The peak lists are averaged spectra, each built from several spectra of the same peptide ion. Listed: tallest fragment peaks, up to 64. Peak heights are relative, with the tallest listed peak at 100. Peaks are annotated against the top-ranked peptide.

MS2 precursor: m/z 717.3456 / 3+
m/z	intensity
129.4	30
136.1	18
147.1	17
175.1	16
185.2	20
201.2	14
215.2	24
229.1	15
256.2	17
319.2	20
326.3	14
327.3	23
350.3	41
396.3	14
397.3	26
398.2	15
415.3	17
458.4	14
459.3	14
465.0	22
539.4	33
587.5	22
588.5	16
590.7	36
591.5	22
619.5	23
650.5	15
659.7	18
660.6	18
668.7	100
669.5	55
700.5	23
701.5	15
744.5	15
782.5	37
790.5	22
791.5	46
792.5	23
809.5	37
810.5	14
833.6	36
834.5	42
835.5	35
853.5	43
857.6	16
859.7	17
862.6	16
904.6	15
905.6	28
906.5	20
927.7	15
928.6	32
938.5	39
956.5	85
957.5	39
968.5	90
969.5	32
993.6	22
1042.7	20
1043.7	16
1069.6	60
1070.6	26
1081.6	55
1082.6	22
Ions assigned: 147.1 -> y1, 319.2 -> y3, 539.4 -> y5, 782.5 -> y7, 853.5 -> y8, 968.5 -> y9, 1081.6 -> y10, 350.3 -> b3, 809.5 -> b7, 956.5 -> b8, 1069.6 -> b9, 201.2 -> y2-NH3, 938.5 -> b8-H2O, 993.6 -> b18-H2O²⁺, 185.2 -> a2, 136.1 -> Y immonium, 810.5 -> b7 isotope, 957.5 -> b8 isotope, 1070.6 -> b9 isotope, 1082.6 -> y10 isotope
Possible identities:
- LVHPDC(cam)SFILDANEGYTAK, probability 0.99
Chemical formula: C95H144N24O31S
Calculated mass: 2149.0150 Da
Matched intensity: 41%
Residues the ladder does not order: L1-H3, P4-S7, N13-E14, G15-Y16, T17-A18

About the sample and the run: The biological material was derived from Zea mays. Note that fragmentation was by HCD. Fragment masses are of low resolution, good to about 0.5 m/z.